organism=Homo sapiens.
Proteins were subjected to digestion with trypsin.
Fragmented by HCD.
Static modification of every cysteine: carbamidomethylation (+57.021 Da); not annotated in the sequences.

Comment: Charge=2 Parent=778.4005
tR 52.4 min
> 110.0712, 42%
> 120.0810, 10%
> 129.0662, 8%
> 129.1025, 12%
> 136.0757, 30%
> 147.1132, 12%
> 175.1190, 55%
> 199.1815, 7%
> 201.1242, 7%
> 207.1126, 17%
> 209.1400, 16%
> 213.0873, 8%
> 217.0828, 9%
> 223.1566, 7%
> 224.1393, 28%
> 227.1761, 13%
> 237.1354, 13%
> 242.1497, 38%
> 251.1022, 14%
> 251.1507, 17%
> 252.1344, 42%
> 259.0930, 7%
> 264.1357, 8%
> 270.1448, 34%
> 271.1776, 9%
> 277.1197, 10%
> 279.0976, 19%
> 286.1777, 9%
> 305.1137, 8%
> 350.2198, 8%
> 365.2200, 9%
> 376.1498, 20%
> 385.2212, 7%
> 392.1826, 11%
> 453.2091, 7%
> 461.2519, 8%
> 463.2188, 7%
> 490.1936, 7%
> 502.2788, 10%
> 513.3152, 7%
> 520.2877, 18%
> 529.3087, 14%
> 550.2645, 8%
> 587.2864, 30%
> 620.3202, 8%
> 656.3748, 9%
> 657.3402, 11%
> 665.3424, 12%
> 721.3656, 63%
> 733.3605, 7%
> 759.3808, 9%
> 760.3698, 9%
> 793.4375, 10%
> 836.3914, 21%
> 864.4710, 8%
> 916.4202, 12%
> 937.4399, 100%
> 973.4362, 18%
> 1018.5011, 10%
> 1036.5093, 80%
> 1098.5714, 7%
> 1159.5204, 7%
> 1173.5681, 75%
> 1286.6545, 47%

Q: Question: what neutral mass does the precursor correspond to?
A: Using (m/z − 1.00728) × 2, the mass is 1554.786 Da.

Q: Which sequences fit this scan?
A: [+42.0106]-NLLHVTDTGVGMTR
Confidence: 0.99
Runners-up: none close

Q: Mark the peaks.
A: 937.4399 = y9, 1036.5093 = y10, 1173.5681 = y11, 721.3656 = y7, 175.1190 = y1, 1286.6545 = y12, 252.1344 = b2-H2O, 110.0712 = Imm-H, 242.1497 = a2, 270.1448 = b2, 587.2864 = y11^2, 836.3914 = y8, 520.2877 = b4, 251.1507 = int(LH), 209.1400 = int(HV-CO), 237.1354 = int(HV), 227.1761 = int(LL), 1018.5011 = y10-H2O, 502.2788 = b4-H2O, 365.2200 = b3-H2O, 217.0828 = int(TD), 620.3202 = y6, 129.0662 = a1, 350.2198 = int(LHV), 453.2091 = int(HVTD), 201.1242 = int(VT), 199.1815 = int(LL-CO), 223.1566 = int(LH-CO)